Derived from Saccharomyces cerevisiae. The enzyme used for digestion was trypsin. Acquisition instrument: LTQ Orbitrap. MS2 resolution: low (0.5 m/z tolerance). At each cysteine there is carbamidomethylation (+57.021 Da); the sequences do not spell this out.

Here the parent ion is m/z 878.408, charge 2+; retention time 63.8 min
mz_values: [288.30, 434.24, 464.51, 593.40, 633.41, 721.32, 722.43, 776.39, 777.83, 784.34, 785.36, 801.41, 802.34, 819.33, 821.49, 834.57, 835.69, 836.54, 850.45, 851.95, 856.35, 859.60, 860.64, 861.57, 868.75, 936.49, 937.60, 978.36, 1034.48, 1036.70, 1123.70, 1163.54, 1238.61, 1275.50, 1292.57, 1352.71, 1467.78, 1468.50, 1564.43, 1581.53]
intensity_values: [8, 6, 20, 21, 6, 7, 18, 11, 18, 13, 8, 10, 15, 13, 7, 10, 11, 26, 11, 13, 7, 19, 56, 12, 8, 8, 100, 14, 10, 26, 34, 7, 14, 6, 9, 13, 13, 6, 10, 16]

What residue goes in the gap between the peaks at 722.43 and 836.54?
The interval measures 114.11 and matches asparagine (N), residue mass 114.04.

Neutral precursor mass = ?
The neutral mass is 1754.801 Da, from (m/z − 1.00728) × 2.

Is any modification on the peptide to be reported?
Yes, modified as follows: a heavy SILAC label on R16.

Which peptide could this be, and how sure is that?
NSSDNDSVTNEEGLIR[+6.0201] - confident

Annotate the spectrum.
y8 937.60
y10 1123.70
y9 1036.70
y7 836.54
y5 593.40
y4 464.51
y6 722.43
y14^2 777.83
b8-17 802.34
y11 1238.61
b8 819.33
y13 1467.78
y12 1352.71
b10 1034.48
b8-18 801.41
b12 1292.57
b11 1163.54
y15^2 821.49
b6 633.41
b12-17 1275.50

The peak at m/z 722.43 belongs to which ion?
m/z 722.43 is assigned as y6, that is, the last 6 residues (EEGLIR), charge 1+.

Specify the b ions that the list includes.
b6, b8, b10, b11 and b12.